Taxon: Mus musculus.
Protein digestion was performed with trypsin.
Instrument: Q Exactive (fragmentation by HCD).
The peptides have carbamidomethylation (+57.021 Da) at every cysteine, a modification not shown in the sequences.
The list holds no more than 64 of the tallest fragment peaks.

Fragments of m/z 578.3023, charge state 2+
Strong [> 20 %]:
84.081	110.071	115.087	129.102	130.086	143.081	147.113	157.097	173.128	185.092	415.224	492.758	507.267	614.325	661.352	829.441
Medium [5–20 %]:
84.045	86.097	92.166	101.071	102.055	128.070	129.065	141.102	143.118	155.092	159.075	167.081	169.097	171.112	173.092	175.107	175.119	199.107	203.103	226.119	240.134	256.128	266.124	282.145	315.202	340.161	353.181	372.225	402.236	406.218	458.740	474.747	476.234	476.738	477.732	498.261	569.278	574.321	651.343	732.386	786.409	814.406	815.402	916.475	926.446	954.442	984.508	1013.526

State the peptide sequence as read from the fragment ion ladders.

A precursor at m/z 578.3023 with charge 2+ means a neutral mass of 1154.590 Da.

y ions, from the C-terminus, starting at water plus a proton (19.018):
y1 147.113: +128.095 = K
y3 315.202: +168.089 = perhaps A + P (order unknown)
y4 402.236: +87.034 = S
y6 574.321: +172.085 = perhaps A + T (order unknown)
y7 661.352: +87.031 = S
y8 732.386: +71.034 = A
y9 829.441: +97.055 = P
y10 916.475: +87.034 = S
y11 1013.526: +97.051 = P
From the last y ion up to MH+: 142.07 = tentatively A + A

b series, reading in from the N-terminus, initial value a proton (1.007):
b2 143.081: +142.074 = tentatively A + A
b3 240.134: +97.053 = P

Partial sequence: <142.074>PSPAS<172.085>S<168.089>K.

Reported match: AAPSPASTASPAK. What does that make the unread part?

AA accounts for the 142.074 gap (calc. 142.074).
TA accounts for the 172.085 gap (calc. 172.085).
PA accounts for the 168.089 gap (calc. 168.090).
Its calculated mass is 1154.593 Da, and the precursor gives 1154.590.

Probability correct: 0.99
Peaks accounted for:
415.224: y9++
829.441: y9
507.267: y11++
147.113: y1
115.087: a2
130.086: y1-NH3
84.081: immonium K-NH3
129.102: y1-H2O
661.352: y7
143.081: b2
315.202: y3
916.475: y10
1013.526: y11
353.181: int(APSP)
256.128: int(APS)
282.145: int(PSP)
732.386: y8
458.740: y10++
402.236: y4
406.218: y9-H2O++
240.134: b3
574.321: y6
498.261: y11-H2O++